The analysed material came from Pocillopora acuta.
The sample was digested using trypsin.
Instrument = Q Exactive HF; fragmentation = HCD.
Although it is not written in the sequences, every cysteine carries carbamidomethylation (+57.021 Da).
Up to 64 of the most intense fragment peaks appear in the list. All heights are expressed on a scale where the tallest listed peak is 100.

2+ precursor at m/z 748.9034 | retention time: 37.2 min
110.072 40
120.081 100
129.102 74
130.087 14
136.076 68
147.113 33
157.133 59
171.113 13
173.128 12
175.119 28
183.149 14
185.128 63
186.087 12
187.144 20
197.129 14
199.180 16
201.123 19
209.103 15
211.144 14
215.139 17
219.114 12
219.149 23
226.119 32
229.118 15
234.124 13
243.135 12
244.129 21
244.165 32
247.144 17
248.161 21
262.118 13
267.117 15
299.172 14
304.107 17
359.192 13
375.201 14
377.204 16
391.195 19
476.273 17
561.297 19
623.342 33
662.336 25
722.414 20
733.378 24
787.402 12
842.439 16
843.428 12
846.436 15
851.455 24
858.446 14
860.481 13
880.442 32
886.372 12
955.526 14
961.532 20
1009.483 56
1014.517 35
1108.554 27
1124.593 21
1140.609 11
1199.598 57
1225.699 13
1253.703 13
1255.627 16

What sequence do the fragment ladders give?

At charge 2+, a precursor m/z of 748.9034 gives a neutral mass of 1495.792 Da.

From the C-terminus, the y series, with water plus one proton (19.018) as its origin:
y1 147.113: +128.095 = K
y2 248.161: +101.048 = T
y3 377.204: +129.043 = E
y4 476.273: +99.069 = V
y5 623.342: +147.069 = F
y6 722.414: +99.072 = V
y7 851.455: +129.041 = E
y8 1014.517: +163.062 = Y
y10 1199.598: +185.081 = a gap that could be A + N, or G + Q
Gap between the last y ion and the whole peptide (MH+): 297.20 = a stretch of undetermined residues

Together the steps give [297.20 Da][185.081 Da]YEVFVETK, with each open stretch written as its mass.

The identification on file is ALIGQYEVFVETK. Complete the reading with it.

The gap of 297.20 is ALI, calculated 297.205.
The gap of 185.081 is GQ, calculated 185.080.
Total: 1495.792 Da calculated, 1495.792 Da from the precursor.

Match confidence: 0.99
Peak identities:
120.08	imm(F)
129.10	y1-H2O
130.09	y1-NH3
136.08	imm(Y)
147.11	y1
157.13	a2
185.13	b2
248.16	y2
299.17	internal IGQ
359.19	y3-H2O
377.20	y3
476.27	y4
623.34	y5
722.41	y6
851.46	y7
1014.52	y8
1199.60	y10